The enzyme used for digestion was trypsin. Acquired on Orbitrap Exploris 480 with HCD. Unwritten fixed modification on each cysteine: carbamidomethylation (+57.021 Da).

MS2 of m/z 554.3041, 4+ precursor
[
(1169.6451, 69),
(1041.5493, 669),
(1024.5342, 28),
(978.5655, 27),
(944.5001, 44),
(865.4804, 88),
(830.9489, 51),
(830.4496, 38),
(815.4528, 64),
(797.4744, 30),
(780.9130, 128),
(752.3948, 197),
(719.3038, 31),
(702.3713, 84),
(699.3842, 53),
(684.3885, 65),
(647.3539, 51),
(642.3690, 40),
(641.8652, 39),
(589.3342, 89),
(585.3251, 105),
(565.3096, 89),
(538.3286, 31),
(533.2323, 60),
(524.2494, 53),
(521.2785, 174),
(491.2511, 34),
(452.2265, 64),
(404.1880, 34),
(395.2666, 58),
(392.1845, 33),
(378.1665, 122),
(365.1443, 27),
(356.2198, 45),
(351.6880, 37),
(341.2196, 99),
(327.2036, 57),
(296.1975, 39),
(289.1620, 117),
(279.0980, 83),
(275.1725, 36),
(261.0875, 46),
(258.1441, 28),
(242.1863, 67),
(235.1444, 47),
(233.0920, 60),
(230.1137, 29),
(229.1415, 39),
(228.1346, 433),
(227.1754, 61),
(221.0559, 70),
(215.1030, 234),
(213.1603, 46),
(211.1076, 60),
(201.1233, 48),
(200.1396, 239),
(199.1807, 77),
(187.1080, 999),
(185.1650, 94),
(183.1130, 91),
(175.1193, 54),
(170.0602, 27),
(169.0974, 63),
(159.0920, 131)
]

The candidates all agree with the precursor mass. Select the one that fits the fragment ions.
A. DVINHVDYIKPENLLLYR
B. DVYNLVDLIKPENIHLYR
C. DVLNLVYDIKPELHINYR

DVLNLVYDIKPELHINYR, listed as C. b and y ions matched to peaks: 2 for A, 10 for B and 16 for C.

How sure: 0.99
Peak identities: {"y1": 175.1193, "internal VL-28": 185.1650, "a2": 187.1080, "internal LN-28": 200.1396, "internal VL": 213.1603, "b2": 215.1030, "internal LN": 228.1346, "internal IK": 242.1863, "internal YD": 279.0980, "internal VLN": 327.2036, "internal LNL": 341.2196, "y5^2+": 351.6880, "internal VYD": 378.1665, "internal YDI": 392.1845, "y3": 452.2265, "internal LVYD": 491.2511, "y8^2+": 521.2785, "y4": 565.3096, "y9^2+": 585.3251, "y10^2+": 641.8652, "y10^2+ 13C": 642.3690, "y11^2+": 699.3842, "y5": 702.3713, "y12^2+": 780.9130, "y6": 815.4528, "y13^2+": 830.4496, "y13^2+ 13C": 830.9489, "y7": 944.5001, "y8": 1041.5493, "y9": 1169.6451}
Further peaks fit a co-eluting peptide: ILEVTQILYSNIQK/3 at m/z 554.65, with b2 227.1754, y2 275.1725, b3 356.2198, y5 589.3342, y6 752.3948, b7 797.4744, y7 865.4804, y8 978.5655